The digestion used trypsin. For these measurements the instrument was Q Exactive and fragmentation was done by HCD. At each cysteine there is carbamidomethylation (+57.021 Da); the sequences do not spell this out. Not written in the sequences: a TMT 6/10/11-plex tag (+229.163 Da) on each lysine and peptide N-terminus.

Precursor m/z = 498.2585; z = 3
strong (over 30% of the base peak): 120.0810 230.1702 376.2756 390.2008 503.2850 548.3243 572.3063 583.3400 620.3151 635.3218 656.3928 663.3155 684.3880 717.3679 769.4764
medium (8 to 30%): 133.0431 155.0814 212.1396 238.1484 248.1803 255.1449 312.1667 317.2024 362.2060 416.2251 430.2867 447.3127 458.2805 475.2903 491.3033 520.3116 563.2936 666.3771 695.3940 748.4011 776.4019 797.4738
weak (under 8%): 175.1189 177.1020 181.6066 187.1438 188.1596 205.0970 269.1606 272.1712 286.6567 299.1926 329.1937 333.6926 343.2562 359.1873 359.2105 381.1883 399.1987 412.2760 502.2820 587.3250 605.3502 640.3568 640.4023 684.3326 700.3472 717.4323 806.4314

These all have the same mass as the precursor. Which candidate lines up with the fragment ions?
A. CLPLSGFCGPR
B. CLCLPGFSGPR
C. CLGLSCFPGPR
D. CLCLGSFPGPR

B, peptide CLCLPGFSGPR. Matched b and y fragment ions: 5 for A, 12 for B, 5 for C and 9 for D.

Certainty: 99%
Peaks accounted for:
120.0810  immonium F
133.0431  immonium C(cam)
155.0814  int PG
175.1189  y_1
177.1020  int GF-CO
205.0970  int GF
230.1702  whole tag
255.1449  y_2-NH3
272.1712  y_2
312.1667  y_3-NH3
329.1937  y_3
359.1873  y_7++
362.2060  a_1
390.2008  b_1
399.1987  y_4-NH3
416.2251  y_4
475.2903  a_2
503.2850  b_2
563.2936  y_5
620.3151  y_6
635.3218  a_3
663.3155  b_3
700.3472  y_7-NH3
717.3679  y_7
748.4011  a_4
776.4019  b_4